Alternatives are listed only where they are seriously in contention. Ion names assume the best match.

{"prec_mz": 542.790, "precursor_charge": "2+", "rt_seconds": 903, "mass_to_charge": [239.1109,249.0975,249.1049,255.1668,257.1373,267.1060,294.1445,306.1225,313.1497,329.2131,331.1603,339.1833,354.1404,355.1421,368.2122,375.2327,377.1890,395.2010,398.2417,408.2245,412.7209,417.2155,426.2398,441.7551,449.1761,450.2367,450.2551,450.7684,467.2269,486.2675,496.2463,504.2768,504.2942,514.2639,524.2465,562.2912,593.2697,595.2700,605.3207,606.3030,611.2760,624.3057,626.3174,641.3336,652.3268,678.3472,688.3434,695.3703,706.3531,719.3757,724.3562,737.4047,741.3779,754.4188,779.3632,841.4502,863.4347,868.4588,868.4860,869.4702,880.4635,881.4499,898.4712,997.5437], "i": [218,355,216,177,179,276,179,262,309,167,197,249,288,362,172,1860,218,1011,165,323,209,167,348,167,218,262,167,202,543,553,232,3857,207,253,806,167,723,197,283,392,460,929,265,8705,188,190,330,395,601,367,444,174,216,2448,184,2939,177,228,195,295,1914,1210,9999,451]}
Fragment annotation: 375.2327 y3, 504.2768 y4, 641.3336 y5, 754.4188 y6, 841.4502 y7, 898.4712 y8, 997.5437 y9, 331.1603 b4, 486.2675 y4-H2O, 624.3057 y5-NH3, 880.4635 y8-H2O, 881.4499 y8-NH3, 313.1497 b4-H2O, 779.3632 b8-H2O, 239.1109 int(HE-CO), 249.0975 int(HE-H2O), 267.1060 int(HE), 354.1404 int(HES), 395.2010 int(GSLH), 467.2269 int(SLHE)
Proposed sequence: SVGSLHESIR
Estimated probability: 99%
Modified residues: none
Formula: C45H77N15O16
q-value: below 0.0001
Measured neutral mass: 1083.565 Da
Residues whose order the peaks leave open: S8-R10

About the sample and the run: Protein digestion was performed with trypsin. For these measurements the instrument was timsTOF Pro.